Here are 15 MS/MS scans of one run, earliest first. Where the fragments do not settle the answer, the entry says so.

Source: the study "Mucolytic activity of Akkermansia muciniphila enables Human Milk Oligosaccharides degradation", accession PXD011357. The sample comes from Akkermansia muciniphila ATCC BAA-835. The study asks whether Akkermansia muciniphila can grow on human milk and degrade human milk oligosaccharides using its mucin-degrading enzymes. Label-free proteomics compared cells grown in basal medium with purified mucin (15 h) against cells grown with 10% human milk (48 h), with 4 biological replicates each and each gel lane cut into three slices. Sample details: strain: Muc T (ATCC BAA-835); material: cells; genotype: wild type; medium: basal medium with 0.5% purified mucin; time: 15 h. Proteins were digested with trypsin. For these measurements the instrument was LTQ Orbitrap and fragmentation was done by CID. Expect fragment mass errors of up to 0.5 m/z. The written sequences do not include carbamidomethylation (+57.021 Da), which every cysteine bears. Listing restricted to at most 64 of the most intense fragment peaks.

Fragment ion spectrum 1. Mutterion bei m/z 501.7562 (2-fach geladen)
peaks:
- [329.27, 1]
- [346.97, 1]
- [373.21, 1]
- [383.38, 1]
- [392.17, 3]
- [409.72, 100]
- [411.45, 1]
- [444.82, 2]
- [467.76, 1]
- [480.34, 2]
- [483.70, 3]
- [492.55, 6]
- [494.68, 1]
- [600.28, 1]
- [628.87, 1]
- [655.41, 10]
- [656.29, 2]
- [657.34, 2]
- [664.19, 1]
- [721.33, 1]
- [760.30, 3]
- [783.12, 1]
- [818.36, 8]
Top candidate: LAPGAEM[Oxidation]AAR (prob. 0.90)
Precursor error: +1.4 ppm
Intensity explained: 76%
Protein: AMP-dependent synthetase and ligase (Amuc_1720, B2UMI2)
Protein's organism: Akkermansia muciniphila
Fragment assignments:
* 392.17 = b5-H2O
* 409.72 = y8 2+
* 492.55 = precursor-H2O 2+
* 818.36 = y8

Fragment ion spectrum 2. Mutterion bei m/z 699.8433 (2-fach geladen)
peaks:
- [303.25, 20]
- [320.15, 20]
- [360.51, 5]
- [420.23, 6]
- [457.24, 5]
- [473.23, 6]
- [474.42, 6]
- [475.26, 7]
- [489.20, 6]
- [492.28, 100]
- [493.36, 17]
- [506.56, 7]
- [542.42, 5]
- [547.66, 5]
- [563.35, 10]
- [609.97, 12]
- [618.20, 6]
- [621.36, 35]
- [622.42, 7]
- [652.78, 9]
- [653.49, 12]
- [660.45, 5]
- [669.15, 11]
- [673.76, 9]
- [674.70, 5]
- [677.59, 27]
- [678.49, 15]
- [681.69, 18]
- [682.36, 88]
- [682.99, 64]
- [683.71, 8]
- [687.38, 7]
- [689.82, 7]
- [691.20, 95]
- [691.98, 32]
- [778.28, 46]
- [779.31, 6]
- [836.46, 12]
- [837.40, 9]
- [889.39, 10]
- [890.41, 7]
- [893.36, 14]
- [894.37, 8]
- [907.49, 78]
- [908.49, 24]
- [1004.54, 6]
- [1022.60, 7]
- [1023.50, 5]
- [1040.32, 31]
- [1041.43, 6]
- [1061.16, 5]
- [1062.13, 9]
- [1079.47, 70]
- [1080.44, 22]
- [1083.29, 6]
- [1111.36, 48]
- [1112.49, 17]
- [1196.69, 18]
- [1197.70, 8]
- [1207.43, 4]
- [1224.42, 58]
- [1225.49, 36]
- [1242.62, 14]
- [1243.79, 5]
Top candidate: YRGDETNGFALR (prob. 0.99)
Precursor error: +2.3 ppm
Intensity explained: 68%
Protein: TonB-dependent receptor (Amuc_0336, B2UMW9)
Protein's organism: Akkermansia muciniphila
Fragment assignments:
* 303.25 = b2-NH3
* 320.15 = b2
* 475.26 = b4-NH3
* 489.20 = y4-NH3
* 492.28 = b4
* 493.36 = b4 13C
* 563.35 = y5
* 618.20 = y11 2+
* 621.36 = b5
* 622.42 = b5 13C
* 660.45 = y6-NH3
* 677.59 = y6
* 678.49 = y6 13C
* 691.20 = precursor-H2O 2+
* 778.28 = y7
* 779.31 = y7 13C
* 836.46 = b7
* 889.39 = y8-H2O
* 893.36 = b8
* 894.37 = b8 13C
* 907.49 = y8
* 908.49 = y8 13C
* 1004.54 = y9-H2O
* 1040.32 = b9
* 1041.43 = b9 13C
* 1079.47 = y10
* 1080.44 = y10 13C
* 1111.36 = b10
* 1112.49 = b10 13C
* 1207.43 = b11-NH3
* 1224.42 = b11
* 1225.49 = b11 13C

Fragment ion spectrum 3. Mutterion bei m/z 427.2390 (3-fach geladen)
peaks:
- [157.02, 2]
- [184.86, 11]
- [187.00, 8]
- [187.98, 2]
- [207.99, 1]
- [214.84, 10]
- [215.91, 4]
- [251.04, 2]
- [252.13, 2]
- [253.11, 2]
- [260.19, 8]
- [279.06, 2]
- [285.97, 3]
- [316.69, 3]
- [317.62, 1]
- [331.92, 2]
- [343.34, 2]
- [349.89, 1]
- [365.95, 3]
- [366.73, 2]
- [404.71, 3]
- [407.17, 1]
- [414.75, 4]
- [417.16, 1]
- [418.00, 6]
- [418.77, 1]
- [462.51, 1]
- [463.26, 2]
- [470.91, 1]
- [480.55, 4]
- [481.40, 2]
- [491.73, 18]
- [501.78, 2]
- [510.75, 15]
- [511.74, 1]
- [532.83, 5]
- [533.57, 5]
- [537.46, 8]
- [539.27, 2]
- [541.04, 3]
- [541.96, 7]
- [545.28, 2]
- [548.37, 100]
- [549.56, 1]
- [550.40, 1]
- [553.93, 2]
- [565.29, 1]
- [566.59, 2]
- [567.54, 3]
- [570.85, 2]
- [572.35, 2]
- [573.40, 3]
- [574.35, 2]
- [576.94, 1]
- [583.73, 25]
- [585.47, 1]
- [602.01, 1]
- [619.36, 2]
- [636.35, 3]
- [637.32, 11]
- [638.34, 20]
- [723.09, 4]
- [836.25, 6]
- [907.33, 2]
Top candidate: IAIGADHAGVDLK (prob. 0.99)
Precursor error: +1.5 ppm
Intensity explained: 52%
Protein: Serine hydroxymethyltransferase (glyA, B2UM06)
Protein's organism: Akkermansia muciniphila
Fragment assignments:
* 157.02 = a2
* 184.86 = b2
* 260.19 = y2
* 491.73 = y10 2+
* 510.75 = b11 2+
* 541.04 = b6
* 548.37 = y11 2+
* 583.73 = y12 2+
* 836.25 = y8-H2O

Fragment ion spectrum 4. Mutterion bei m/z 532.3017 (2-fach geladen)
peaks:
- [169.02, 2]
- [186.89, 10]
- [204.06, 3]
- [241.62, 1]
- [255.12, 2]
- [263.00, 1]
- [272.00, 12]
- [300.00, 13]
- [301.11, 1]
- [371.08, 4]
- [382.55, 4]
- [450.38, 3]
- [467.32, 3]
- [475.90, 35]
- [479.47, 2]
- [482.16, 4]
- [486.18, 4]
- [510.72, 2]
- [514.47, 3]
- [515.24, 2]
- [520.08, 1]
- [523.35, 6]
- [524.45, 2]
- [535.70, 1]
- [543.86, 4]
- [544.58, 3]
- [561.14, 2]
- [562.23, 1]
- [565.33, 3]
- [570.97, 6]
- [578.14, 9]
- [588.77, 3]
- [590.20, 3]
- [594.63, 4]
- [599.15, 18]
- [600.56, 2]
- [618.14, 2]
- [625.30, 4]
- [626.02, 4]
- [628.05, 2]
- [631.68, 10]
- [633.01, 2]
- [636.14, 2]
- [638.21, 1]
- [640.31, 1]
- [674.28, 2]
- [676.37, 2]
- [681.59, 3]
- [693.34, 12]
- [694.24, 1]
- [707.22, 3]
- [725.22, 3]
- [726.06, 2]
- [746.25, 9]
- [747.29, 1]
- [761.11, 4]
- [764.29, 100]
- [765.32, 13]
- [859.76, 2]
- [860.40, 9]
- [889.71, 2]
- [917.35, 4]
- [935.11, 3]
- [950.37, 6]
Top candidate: LWADKFVGK (prob. 0.99)
Precursor error: +2.5 ppm
Intensity explained: 67%
Protein: Elongation factor G (fusA, B2UMU2)
Protein's organism: Akkermansia muciniphila
Fragment assignments:
* 186.89 = y2-NH3
* 204.06 = y2
* 272.00 = a2
* 300.00 = b2
* 371.08 = b3
* 382.55 = y7 2+
* 475.90 = y8 2+
* 486.18 = b4
* 523.35 = precursor-H2O 2+
* 578.14 = y5
* 693.34 = y6
* 694.24 = y6 13C
* 746.25 = y7-H2O
* 761.11 = b6
* 764.29 = y7
* 765.32 = y7 13C
* 860.40 = b7
* 917.35 = b8
* 950.37 = y8

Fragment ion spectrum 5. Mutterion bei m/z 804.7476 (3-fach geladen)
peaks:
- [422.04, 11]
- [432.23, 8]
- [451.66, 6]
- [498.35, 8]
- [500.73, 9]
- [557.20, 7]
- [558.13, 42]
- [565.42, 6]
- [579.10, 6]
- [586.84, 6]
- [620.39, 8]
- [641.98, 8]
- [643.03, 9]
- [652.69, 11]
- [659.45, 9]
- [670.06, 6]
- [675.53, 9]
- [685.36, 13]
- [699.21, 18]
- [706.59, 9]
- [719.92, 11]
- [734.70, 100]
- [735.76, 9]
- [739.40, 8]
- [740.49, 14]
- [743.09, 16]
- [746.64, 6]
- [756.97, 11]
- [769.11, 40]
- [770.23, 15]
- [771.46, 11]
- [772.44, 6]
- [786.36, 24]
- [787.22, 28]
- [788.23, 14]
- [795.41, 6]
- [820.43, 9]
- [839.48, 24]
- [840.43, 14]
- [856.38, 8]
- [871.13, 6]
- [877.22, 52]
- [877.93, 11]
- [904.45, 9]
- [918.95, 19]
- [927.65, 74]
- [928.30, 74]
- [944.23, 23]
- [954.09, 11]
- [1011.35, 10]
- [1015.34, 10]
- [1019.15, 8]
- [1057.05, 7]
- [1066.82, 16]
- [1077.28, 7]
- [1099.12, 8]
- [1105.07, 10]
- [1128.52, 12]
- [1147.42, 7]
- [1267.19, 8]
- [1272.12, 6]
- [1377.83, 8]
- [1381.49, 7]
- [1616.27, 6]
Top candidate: THYVPSQMQLVIAGDITPEQGK (prob. 0.90)
Precursor error: +2.3 ppm
Intensity explained: 40%
Protein: Peptidase M16 domain protein (Amuc_0576, B2UPD6)
Protein's organism: Akkermansia muciniphila
Fragment assignments:
* 558.13 = y5
* 643.03 = b11 2+
* 659.45 = y6
* 685.36 = b6
* 699.21 = b12 2+
* 734.70 = y14 2+ or b13 2+
* 795.41 = b7-H2O
* 877.22 = b16 2+
* 918.95 = b17-H2O 2+
* 928.30 = b17 2+
* 944.23 = b8 or y9
* 1015.34 = y10
* 1105.07 = b20 2+
* 1128.52 = y11

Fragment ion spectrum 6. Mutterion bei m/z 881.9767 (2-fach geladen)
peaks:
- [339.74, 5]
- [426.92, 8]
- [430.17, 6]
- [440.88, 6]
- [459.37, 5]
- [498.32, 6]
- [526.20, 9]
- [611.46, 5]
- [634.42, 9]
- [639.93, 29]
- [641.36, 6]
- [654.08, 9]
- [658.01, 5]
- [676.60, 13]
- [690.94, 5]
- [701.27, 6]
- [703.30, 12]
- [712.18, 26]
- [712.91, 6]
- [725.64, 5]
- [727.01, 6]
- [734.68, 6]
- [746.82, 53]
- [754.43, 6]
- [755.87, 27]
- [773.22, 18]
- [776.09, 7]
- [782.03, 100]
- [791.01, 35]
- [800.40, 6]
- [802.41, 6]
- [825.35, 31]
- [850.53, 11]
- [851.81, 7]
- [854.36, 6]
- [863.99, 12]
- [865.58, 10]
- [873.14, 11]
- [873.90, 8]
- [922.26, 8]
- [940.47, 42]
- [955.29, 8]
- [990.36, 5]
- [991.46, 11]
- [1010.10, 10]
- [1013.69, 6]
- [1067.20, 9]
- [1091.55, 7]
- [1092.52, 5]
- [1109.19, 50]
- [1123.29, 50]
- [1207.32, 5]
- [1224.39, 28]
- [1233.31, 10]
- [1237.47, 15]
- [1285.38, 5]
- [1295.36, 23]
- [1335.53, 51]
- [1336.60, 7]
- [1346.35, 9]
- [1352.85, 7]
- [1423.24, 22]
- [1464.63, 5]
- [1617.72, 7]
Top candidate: KAASGDQDALSQLAFIK (prob. 0.90)
Precursor error: +7.2 ppm
Intensity explained: 16%
Protein: Sel1 domain protein repeat-containing protein (Amuc_2163, B2UPU2)
Protein's organism: Akkermansia muciniphila
Fragment assignments:
* 641.36 = b7-NH3
* 703.30 = y13 2+
* 746.82 = y14 2+
* 773.22 = b8
* 873.14 = precursor-H2O 2+
* 940.47 = b10-NH3
* 1617.72 = y16-NH3

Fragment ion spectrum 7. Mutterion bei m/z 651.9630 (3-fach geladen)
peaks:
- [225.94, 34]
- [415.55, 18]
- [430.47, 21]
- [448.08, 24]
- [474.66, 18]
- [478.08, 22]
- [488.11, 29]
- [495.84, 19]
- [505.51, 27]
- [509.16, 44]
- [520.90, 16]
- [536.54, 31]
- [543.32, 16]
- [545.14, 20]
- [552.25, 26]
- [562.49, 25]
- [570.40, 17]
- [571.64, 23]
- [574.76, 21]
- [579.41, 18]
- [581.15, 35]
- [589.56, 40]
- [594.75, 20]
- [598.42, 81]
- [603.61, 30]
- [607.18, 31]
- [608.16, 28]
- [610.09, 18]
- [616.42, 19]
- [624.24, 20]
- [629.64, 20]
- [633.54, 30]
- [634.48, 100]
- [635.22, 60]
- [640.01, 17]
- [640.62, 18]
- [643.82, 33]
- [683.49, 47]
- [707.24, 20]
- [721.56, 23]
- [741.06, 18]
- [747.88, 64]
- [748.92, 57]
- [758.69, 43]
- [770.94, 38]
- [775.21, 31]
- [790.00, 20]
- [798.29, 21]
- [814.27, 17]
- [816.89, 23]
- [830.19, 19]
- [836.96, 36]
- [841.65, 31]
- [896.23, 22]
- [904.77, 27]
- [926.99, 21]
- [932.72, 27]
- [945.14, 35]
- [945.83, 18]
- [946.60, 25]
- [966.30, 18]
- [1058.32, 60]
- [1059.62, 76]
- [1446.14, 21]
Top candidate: ATGEVMGIADNFGM[Oxidation]AYYK (prob. 0.90)
Precursor error: +1.2 ppm
Intensity explained: 22%
Fragment assignments:
* 415.55 = b9 2+
* 448.08 = y7 2+
* 505.51 = y8 2+
* 562.49 = y9 2+
* 594.75 = b12-H2O 2+
* 598.42 = y10 2+
* 603.61 = b12 2+
* 683.49 = y12 2+
* 798.29 = y14 2+
* 830.19 = b9
* 904.77 = b17 2+
* 1059.62 = b11

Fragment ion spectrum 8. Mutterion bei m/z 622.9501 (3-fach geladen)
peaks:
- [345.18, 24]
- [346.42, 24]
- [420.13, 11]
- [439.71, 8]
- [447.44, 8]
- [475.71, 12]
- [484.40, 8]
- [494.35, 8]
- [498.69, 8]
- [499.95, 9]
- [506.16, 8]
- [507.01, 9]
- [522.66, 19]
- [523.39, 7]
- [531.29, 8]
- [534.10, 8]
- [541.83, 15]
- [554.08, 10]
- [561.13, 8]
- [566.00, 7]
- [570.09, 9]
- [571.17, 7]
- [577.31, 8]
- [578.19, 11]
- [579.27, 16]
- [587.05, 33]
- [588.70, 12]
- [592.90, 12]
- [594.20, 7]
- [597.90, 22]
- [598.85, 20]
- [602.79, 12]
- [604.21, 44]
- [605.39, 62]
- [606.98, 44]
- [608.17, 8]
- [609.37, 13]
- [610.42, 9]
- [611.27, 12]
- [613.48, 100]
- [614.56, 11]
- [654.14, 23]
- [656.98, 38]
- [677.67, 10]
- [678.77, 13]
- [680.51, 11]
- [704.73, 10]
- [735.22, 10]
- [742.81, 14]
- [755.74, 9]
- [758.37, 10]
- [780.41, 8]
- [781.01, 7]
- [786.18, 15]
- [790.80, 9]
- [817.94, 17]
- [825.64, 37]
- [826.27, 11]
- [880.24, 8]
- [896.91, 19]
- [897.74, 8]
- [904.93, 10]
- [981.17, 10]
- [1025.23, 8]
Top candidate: NPADPDLEETMFQFGR (prob. 0.90)
Precursor error: +1.6 ppm
Intensity explained: 8%
Protein: Glycosyl hydrolase (Amuc_1120, B2UR61)
Protein's organism: Akkermansia muciniphila
Fragment assignments:
* 541.83 = b10 2+
* 606.98 = b11 2+
* 654.14 = y5

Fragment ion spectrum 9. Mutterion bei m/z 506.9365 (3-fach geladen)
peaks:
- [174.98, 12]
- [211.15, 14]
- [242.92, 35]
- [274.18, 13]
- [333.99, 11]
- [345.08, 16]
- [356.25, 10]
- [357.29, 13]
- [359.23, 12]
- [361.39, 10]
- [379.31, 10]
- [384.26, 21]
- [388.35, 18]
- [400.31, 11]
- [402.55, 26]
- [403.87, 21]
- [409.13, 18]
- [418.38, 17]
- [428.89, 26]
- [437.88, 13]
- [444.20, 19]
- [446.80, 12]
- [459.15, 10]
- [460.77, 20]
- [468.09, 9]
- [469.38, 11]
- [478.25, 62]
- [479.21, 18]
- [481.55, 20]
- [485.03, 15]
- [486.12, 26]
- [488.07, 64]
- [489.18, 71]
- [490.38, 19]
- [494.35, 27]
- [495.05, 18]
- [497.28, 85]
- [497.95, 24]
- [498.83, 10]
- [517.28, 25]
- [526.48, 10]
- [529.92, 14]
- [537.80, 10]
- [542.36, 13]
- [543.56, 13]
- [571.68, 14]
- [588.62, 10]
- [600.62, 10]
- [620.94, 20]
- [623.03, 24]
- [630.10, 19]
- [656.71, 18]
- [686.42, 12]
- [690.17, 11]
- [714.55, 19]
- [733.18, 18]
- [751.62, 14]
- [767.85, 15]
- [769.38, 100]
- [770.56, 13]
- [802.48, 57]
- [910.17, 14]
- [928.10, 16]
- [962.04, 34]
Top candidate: FGDTEAMPLLVAVR (prob. 0.90)
Precursor error: -2.3 ppm
Intensity explained: 14%
Protein: Pyruvate, phosphate dikinase (Amuc_1974, B2UNS1)
Protein's organism: Akkermansia muciniphila
Fragment assignments:
* 174.98 = y1
* 345.08 = y3
* 384.26 = y7 2+
* 444.20 = y4
* 481.55 = b9 2+
* 485.03 = y9 2+
* 620.94 = b6
* 623.03 = b12 2+
* 686.42 = y13 2+
* 962.04 = b9

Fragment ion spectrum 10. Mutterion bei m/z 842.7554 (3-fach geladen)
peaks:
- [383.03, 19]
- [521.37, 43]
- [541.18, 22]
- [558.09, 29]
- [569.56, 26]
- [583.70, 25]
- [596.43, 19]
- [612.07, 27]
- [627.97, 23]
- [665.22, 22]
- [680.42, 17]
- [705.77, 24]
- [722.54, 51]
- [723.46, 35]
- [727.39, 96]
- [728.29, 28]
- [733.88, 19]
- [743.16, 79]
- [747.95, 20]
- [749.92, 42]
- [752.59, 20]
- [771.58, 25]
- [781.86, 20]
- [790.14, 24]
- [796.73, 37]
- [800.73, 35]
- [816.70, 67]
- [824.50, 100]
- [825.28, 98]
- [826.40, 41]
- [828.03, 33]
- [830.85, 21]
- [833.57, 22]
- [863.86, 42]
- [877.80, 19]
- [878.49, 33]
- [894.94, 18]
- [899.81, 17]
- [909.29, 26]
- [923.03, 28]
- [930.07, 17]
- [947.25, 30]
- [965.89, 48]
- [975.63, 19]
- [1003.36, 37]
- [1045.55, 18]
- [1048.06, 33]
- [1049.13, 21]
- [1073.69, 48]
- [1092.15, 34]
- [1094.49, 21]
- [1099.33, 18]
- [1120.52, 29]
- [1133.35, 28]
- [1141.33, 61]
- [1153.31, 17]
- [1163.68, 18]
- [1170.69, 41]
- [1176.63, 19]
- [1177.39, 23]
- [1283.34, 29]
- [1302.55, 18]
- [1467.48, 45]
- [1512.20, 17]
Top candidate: AESAISAAVFASDAYISQGQEALAR (prob. 0.60)
Fragment assignments:
* 541.18 = b6-H2O or y5-H2O
* 828.03 = b17 2+
* 863.86 = y16 2+
* 975.63 = b20-H2O 2+ or y19-H2O 2+
* 1120.52 = y22 2+
* 1141.33 = b23 2+
* 1163.68 = y23 2+
* 1176.63 = b24 2+

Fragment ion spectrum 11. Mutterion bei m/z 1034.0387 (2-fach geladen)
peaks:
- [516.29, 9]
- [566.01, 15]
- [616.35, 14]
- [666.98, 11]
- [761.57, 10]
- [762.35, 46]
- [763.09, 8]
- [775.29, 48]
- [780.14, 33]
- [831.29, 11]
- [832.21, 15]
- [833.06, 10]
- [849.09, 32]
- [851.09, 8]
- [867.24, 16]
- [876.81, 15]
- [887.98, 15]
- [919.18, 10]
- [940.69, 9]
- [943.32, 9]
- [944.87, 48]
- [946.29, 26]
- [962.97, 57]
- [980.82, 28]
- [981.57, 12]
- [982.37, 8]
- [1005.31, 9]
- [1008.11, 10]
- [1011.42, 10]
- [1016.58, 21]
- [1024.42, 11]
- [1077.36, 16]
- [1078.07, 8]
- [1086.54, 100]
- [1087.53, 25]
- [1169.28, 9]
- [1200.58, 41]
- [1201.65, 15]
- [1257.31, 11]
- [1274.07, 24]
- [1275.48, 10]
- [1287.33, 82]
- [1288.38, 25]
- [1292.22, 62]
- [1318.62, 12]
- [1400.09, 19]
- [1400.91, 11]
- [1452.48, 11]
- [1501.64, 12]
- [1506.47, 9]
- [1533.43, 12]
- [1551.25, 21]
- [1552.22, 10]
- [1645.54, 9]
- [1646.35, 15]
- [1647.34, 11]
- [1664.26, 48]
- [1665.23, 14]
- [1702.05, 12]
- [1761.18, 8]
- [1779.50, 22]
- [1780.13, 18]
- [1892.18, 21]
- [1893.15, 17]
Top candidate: AFFAETISNPTLCVLDIR (prob. 0.99)
Precursor error: +5.9 ppm
Intensity explained: 45%
Protein: O-acetylhomoserine/O-acetylserine sulfhydrylase (Amuc_0790, B2UQ89)
Protein's organism: Akkermansia muciniphila
Fragment assignments:
* 516.29 = y4
* 566.01 = b5
* 666.98 = b6
* 762.35 = b7-H2O
* 775.29 = y6
* 780.14 = b7
* 849.09 = b8-H2O
* 867.24 = b8
* 1086.54 = y9
* 1087.53 = y9 13C
* 1200.58 = y10
* 1201.65 = y10 13C
* 1275.48 = b12-NH3
* 1287.33 = y11
* 1288.38 = y11 13C
* 1292.22 = b12
* 1452.48 = b13
* 1501.64 = y13

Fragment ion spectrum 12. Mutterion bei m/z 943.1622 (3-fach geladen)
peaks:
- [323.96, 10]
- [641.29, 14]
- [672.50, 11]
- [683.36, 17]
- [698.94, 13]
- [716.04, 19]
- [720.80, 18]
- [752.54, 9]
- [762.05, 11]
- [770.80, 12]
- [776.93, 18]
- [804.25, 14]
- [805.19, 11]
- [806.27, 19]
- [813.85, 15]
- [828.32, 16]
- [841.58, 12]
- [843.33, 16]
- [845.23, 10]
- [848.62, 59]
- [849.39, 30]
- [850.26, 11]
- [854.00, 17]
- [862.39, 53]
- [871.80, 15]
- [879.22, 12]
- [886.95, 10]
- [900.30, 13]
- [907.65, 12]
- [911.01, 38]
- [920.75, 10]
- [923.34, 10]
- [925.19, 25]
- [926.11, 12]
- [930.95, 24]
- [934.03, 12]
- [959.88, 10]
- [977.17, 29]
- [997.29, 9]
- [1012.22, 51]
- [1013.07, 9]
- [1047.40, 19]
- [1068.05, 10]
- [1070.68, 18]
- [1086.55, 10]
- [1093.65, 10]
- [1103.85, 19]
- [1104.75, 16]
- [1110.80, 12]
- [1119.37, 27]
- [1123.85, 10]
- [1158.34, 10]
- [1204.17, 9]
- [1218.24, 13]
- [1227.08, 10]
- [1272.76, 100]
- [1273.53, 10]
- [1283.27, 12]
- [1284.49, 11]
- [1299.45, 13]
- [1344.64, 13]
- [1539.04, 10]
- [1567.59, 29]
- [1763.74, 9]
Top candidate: LGIPISFFNPMHNVGVGSGVDVNTISR (prob. 0.99)
Precursor error: +5.7 ppm
Intensity explained: 44%
Protein: Cell division protein FtsA (Amuc_1101, B2UR42)
Protein's organism: Akkermansia muciniphila
Fragment assignments:
* 804.25 = y7
* 806.27 = y16 2+
* 848.62 = y24 3+
* 862.39 = b16 2+
* 871.80 = y17 2+
* 911.01 = y18-H2O 2+
* 977.17 = y19 2+
* 1012.22 = b20 2+
* 1047.40 = y10
* 1086.55 = b10
* 1119.37 = b22 2+
* 1123.85 = y21 2+
* 1218.24 = b24-H2O 2+
* 1227.08 = b24 2+
* 1272.76 = y24 2+
* 1567.59 = b14

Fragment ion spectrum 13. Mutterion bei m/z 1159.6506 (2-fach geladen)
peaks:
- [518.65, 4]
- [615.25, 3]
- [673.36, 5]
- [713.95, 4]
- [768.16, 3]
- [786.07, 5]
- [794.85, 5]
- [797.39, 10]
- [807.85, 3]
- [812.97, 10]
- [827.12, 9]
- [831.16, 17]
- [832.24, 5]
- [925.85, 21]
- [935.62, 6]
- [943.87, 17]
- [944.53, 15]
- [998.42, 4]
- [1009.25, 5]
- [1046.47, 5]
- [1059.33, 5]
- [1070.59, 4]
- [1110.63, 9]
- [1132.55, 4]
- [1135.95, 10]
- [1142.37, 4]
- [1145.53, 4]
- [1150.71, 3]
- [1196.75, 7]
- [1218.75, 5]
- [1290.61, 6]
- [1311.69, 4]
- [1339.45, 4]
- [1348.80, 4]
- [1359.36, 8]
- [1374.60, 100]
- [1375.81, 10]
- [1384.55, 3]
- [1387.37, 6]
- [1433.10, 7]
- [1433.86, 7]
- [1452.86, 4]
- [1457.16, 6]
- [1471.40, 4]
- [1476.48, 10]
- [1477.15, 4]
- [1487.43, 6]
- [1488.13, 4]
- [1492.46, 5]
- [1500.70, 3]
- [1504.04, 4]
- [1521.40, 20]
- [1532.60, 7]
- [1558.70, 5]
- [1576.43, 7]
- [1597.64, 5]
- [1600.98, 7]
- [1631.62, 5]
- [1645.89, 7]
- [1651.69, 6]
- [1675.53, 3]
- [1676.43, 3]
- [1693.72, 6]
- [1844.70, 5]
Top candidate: IEEAMVSALPLPNGVPILVEAR (prob. 0.90)
Precursor error: +6.5 ppm
Intensity explained: 38%
Protein: DNA polymerase I (polA, B2UNN5)
Protein's organism: Akkermansia muciniphila
Fragment assignments:
* 797.39 = y7
* 812.97 = b8-H2O
* 831.16 = b8
* 832.24 = b8 13C
* 944.53 = b9
* 1374.60 = y13
* 1521.40 = b15
* 1558.70 = y15
* 1645.89 = y16
* 1844.70 = b18

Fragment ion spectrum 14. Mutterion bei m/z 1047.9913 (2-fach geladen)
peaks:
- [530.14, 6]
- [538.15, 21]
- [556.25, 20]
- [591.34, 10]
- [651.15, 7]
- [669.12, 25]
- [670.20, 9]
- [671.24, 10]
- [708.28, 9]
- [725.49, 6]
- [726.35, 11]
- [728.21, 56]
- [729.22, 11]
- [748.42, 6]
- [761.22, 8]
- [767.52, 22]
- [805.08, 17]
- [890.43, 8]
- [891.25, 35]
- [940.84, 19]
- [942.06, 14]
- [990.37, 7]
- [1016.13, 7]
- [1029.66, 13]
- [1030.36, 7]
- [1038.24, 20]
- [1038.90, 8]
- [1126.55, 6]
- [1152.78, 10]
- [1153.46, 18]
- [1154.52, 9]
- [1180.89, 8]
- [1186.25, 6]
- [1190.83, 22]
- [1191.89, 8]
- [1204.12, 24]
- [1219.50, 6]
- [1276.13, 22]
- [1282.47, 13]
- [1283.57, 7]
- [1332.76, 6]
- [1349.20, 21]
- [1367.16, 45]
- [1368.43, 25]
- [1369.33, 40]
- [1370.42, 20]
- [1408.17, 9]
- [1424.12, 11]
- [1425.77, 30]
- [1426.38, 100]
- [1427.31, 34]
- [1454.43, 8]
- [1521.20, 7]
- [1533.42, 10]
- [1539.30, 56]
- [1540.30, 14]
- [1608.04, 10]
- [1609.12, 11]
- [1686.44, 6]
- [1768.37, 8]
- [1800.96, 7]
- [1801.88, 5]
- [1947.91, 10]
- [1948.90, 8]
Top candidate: TLLDIIGSEDFYGDM[Oxidation]DFK (prob. 0.90)
Precursor error: +8.4 ppm
Intensity explained: 56%
Protein: Polyribonucleotide nucleotidyltransferase (pnp, B2UNA9)
Protein's organism: Akkermansia muciniphila
Fragment assignments:
* 538.15 = b5-H2O or y4-H2O
* 556.25 = b5 or y4
* 651.15 = b6-H2O
* 669.12 = b6
* 670.20 = b6 13C
* 671.24 = y5
* 708.28 = b7-H2O
* 726.35 = b7
* 728.21 = y6
* 729.22 = y6 13C
* 761.22 = y13-H2O 2+
* 891.25 = y7
* 940.84 = y16 2+
* 1038.24 = y8
* 1038.90 = precursor-H2O 2+
* 1153.46 = y9
* 1154.52 = y9 13C
* 1186.25 = b11-H2O
* 1282.47 = y10
* 1283.57 = y10 13C
* 1369.33 = y11
* 1370.42 = y11 13C
* 1426.38 = y12
* 1427.31 = y12 13C
* 1539.30 = y13
* 1540.30 = y13 13C
* 1686.44 = b15

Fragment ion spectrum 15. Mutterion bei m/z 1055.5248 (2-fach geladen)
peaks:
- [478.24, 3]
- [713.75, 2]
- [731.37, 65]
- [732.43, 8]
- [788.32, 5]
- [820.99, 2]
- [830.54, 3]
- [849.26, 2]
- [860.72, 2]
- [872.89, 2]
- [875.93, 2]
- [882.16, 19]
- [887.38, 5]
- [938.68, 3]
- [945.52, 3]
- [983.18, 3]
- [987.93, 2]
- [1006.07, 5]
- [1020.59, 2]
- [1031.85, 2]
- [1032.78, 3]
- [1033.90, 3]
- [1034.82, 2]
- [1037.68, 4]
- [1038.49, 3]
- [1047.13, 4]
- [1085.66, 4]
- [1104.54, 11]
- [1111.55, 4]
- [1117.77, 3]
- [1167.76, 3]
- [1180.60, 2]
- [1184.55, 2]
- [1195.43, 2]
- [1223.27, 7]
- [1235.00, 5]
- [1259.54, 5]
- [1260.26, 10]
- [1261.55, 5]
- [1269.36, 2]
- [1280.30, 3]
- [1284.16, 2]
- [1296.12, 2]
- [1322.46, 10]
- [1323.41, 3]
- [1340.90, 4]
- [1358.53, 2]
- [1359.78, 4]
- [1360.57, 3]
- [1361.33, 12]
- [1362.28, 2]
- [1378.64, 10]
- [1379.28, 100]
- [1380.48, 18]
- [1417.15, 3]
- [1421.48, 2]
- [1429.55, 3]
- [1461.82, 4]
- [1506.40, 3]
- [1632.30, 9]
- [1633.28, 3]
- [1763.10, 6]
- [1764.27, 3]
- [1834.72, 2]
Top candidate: SFIPMLVSMGCGVPGVMATR (prob. 0.99)
Precursor error: +5.1 ppm
Intensity explained: 63%
Protein: Ferrous iron transport protein B (Amuc_1088, B2UR29)
Protein's organism: Akkermansia muciniphila
Fragment assignments:
* 478.24 = y4
* 731.37 = y7
* 732.43 = y7 13C
* 788.32 = b7
* 882.16 = y17 2+
* 887.38 = y9
* 1104.54 = y11
* 1195.43 = a11
* 1223.27 = b11
* 1280.30 = b12
* 1322.46 = y13
* 1323.41 = y13 13C
* 1361.33 = b13-H2O
* 1362.28 = b13-H2O 13C
* 1379.28 = b13
* 1380.48 = b13 13C
* 1421.48 = y14
* 1834.72 = b18